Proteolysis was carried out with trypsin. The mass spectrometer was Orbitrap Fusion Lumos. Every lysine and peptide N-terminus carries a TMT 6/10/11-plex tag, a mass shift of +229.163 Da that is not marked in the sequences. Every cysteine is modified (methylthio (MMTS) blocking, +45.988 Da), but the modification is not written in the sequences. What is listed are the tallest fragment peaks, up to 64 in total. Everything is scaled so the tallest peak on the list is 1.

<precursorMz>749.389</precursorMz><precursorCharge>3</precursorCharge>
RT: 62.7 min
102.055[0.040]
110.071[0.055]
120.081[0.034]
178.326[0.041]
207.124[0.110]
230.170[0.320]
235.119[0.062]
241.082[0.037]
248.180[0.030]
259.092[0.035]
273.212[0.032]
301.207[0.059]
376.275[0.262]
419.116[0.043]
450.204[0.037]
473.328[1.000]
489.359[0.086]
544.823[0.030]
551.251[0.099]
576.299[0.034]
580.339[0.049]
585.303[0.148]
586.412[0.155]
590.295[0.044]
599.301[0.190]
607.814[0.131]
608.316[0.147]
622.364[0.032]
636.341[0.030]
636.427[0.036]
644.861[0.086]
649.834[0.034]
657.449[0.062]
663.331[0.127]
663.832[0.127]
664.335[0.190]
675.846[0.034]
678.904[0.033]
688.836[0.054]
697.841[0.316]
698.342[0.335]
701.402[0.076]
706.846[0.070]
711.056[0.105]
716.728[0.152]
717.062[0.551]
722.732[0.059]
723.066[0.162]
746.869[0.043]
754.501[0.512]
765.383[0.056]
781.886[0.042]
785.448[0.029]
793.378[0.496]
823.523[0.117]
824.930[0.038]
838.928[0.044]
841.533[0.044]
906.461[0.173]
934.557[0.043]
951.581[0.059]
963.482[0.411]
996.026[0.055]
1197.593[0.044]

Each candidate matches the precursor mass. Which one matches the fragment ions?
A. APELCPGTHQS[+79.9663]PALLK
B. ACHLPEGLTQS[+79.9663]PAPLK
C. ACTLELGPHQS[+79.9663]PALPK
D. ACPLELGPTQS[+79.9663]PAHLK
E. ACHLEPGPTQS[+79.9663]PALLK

C
Matched b and y ion counts: 3 for A, 10 for B, 15 for C, 4 for D and 4 for E.

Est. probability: 99%
Peak annotations: imm(E) (102.055) | imm(H) (110.071) | internal PH-CO (207.124) | tag ion (230.170) | internal PH (235.119) | a1 (273.212) | b1 (301.207) | y1 (376.275) | b2 (450.204) | y2 (473.328) | y8-H3PO4^2+ (544.823) | b3 (551.251) | y8-NH3^2+ (585.303) | y3 (586.412) | b9-H2O^2+ (590.295) | b9^2+ (599.301) | a4 (636.341) | y4 (657.449) | b10^2+ (663.331) | b10^2+ 13C (663.832) | b4 (664.335) | b11-H3PO4^2+ (697.841) | b11-H3PO4^2+ 13C (698.342) | p-H3PO4^3+ (716.728) | y5 (754.501) | a5 (765.383) | b13-H3PO4^2+ (781.886) | b5 (793.378) | y6-H3PO4 (823.523) | b6 (906.461) | y7-H3PO4 (951.581) | b7 (963.482) | b9 (1197.593)